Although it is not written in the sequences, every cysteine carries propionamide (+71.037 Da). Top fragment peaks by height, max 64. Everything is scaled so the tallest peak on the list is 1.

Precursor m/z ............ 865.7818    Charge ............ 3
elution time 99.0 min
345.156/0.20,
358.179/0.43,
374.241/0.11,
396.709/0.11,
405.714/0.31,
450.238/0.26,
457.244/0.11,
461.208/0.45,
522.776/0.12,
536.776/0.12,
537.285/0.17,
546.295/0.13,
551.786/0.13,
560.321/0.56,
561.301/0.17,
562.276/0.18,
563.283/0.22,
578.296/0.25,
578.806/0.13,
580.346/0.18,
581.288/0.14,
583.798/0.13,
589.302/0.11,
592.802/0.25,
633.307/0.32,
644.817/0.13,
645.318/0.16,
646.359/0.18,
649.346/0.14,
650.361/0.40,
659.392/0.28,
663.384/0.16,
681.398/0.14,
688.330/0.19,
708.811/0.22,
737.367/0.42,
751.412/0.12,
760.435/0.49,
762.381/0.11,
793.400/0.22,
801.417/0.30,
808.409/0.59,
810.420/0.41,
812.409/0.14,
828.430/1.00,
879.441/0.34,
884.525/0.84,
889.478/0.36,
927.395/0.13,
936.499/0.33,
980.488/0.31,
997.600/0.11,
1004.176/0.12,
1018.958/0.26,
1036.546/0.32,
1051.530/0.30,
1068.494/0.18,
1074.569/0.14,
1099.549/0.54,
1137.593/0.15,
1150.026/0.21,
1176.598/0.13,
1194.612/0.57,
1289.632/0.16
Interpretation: QPIQITM(+15.99)PFTDIGTFETVWQVK, 99%
Molecular formula: C120H183N27O35S
Mass error: +5.6 ppm
Explained intensity: 32%
Cleavages seen: 12 of 21
Protein's organism: Homo sapiens
Observed mass: 2594.324 Da
Order not fixed by the main ion series: Q1-I5, P8-F9, T10-I12, Q20-K22
What each peak is:
374.24,y3
560.32,y4
659.39,y5
760.44,y6
889.48,y7
1036.55,y8
1137.59,y9
1194.61,y10
762.38,y13(2+)
580.35,b5
681.40,b6
828.43,b7
1176.60,y10-H2O
589.30,y10-NH3(2+)
450.24,b4-NH3
663.38,b6-H2O
810.42,b7-H2O

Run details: Organism of origin: Homo sapiens. Recorded for this sample: material: cerebral cortex; clinical group: Alzheimer disease; extract: sarkosyl-insoluble fraction. Proteolysis was carried out with trypsin. Instrument: timsTOF Pro.